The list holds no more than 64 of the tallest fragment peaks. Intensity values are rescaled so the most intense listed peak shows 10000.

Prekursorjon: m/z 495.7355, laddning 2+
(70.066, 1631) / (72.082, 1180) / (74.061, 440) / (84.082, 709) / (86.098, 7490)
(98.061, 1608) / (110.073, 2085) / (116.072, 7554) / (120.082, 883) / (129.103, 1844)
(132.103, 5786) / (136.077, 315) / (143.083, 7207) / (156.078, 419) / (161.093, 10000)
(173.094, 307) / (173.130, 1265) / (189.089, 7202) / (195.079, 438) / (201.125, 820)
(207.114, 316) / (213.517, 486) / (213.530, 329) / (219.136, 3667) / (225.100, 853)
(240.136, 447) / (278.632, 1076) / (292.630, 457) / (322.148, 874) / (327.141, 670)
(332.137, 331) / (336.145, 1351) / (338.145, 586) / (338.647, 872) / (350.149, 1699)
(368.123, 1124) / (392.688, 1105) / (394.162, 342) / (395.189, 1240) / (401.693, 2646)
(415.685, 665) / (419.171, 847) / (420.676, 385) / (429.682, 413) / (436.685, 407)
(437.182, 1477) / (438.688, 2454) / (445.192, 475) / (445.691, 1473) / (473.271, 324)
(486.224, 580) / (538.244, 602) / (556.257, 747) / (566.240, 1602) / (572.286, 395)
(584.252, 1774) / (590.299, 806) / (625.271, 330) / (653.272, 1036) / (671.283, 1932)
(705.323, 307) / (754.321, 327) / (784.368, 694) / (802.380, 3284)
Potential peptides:
- STPDHSFSL [0.99]
Elemental formula: C43H63N11O16
Calculated mass: 989.4454 Da
Explained intensity: 56%
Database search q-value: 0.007
Protein's organism: Homo sapiens
Observed mass: 989.456 Da
Matched peaks: imm. P 70.066, imm. T 74.061, imm. L/I 86.098, imm. H 110.073, imm. F 120.082, y1 132.103, a2 161.093, b2 189.089, y2-H2O 201.125, y2 219.136, internal HS 225.100, internal SFS 322.148, internal PDH 350.149, y7-H2O^2 392.688, y7^2 401.693, internal PDHS 437.182, y5-H2O 572.286, internal PDHSF 584.252, y5 590.299, internal PDHSFS 671.283, y6 705.323, b7-H2O 754.321, y7-H2O 784.368, y7 802.380

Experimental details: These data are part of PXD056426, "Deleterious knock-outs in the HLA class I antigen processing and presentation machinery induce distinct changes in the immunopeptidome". Derived from Homo sapiens. Sample conditions: strain: HAP1; material: cultured cells; extract: HLA class I immunopeptides (W6/32 immunoprecipitation). Take into account that no protease digestion was applied to these peptides. Instrument and fragmentation method: Q Exactive HF, HCD.